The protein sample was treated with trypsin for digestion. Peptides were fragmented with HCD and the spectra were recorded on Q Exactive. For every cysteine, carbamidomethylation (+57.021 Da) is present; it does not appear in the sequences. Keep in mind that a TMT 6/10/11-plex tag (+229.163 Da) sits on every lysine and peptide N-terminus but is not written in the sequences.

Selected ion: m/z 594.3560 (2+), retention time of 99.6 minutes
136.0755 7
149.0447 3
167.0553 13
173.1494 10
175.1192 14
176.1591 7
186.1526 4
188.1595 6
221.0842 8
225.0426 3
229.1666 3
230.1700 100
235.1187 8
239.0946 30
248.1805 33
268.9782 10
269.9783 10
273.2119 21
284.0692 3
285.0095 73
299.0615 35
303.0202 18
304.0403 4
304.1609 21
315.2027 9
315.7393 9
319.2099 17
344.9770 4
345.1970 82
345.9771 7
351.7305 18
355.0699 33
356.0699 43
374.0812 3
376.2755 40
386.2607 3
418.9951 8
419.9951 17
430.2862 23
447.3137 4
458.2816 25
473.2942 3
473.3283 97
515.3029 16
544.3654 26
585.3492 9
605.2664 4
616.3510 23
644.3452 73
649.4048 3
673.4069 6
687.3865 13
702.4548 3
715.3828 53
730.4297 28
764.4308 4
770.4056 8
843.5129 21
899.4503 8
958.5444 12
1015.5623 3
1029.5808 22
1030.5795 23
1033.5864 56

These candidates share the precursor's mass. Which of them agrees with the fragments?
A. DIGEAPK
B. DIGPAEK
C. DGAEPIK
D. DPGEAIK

Which one? A, DIGEAPK. In terms of matched b and y ions, the counts are 11 for A, 7 for B, 3 for C and 3 for D.

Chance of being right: 99%
Peak identities: 230.1700: cleaved tag | 345.1970: b1 | 376.2755: y1 | 430.2862: a2 | 458.2816: b2 | 473.3283: y2 | 515.3029: b3 | 544.3654: y3 | 585.3492: p-H2O++ | 616.3510: a4 | 644.3452: b4 | 673.4069: y4 | 687.3865: a5 | 715.3828: b5 | 730.4297: y5 | 843.5129: y6